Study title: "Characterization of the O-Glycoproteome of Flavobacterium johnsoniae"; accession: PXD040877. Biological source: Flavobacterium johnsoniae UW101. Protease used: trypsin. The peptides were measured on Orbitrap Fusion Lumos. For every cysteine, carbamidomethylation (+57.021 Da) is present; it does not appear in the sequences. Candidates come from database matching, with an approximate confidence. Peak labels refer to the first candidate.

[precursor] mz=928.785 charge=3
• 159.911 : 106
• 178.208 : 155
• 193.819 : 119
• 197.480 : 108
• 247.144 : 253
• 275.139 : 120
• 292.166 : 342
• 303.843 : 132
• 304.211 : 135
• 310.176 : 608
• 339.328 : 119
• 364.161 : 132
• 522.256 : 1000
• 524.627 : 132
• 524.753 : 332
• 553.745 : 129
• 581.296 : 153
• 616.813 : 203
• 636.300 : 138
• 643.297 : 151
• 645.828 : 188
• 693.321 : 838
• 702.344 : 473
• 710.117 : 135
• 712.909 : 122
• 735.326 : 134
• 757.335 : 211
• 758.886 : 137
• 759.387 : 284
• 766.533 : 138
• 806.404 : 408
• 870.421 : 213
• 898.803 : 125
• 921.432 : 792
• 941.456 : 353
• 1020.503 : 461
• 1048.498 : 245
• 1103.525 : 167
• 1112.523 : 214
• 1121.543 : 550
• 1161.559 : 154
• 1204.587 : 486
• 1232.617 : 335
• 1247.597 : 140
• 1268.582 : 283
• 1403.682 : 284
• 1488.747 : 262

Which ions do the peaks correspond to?
275.139 = b2-NH3; 292.166 = b2; 310.176 = y2; 364.161 = int. PEH; 522.256 = y4; 524.753 = b9++; 581.296 = b10++; 616.813 = b11++; 636.300 = y5; 643.297 = int. PEHAHA; 693.321 = y6; 702.344 = b13++; 758.886 = b14++; 806.404 = y7; 921.432 = y8; 1020.503 = y9; 1048.498 = b9; 1121.543 = y10; 1204.587 = y11-CH4SO; 1232.617 = b11; 1268.582 = y11; 1403.682 = b13

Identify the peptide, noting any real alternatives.
1. KYPEHAHANLAGNIM(ox)TVDIGNPDYK: confident, 99%

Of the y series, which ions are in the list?
y2, y4, y5, y6, y7, y8, y9, y10 and y11.

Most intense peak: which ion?
The ion at m/z 522.256 is y4, corresponding to the last 4 residues (PDYK), charge 1+.